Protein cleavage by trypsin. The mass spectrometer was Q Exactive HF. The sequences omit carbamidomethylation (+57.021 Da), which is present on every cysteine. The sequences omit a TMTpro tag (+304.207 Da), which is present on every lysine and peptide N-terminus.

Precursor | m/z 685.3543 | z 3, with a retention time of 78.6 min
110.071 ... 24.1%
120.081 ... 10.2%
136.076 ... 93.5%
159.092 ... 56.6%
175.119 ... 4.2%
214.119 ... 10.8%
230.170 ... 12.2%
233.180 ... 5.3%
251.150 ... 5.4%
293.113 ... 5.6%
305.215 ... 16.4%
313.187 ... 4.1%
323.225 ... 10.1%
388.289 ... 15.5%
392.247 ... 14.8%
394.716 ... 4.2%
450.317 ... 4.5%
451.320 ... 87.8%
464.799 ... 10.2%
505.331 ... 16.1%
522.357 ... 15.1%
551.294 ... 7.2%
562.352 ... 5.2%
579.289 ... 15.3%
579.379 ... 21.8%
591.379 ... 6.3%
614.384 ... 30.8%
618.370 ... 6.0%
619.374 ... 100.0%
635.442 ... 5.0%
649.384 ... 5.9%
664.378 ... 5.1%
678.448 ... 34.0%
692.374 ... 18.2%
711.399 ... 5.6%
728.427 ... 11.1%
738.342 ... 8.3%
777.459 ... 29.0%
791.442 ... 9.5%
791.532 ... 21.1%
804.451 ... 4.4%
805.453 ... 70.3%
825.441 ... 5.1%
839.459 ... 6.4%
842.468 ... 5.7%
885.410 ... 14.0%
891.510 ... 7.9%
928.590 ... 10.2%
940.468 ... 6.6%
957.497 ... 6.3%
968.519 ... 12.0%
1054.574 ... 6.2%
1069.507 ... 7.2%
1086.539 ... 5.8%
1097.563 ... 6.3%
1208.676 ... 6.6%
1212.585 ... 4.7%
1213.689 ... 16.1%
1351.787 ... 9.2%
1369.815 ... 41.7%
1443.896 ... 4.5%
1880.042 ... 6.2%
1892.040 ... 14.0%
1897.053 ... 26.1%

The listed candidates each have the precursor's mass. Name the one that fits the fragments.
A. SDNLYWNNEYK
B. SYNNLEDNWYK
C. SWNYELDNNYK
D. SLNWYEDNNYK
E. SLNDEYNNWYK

D: SLNWYEDNNYK. Tally of matched b and y ions: 4 for A, 3 for B, 9 for C, 13 for D and 5 for E.

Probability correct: 99%
Peak annotations:
136.08 → immonium Y
159.09 → immonium W
293.11 → int YE
305.22 → whole tag
392.25 → b1
451.32 → y1
505.33 → b2
591.38 → a3
614.38 → y2
619.37 → b3
711.40 → y3-NH3
728.43 → y3
777.46 → a4
805.45 → b4
825.44 → y4-NH3
842.47 → y4
940.47 → y5-NH3
957.50 → y5
968.52 → b5
1069.51 → y6-NH3
1086.54 → y6
1097.56 → b6
1212.59 → b7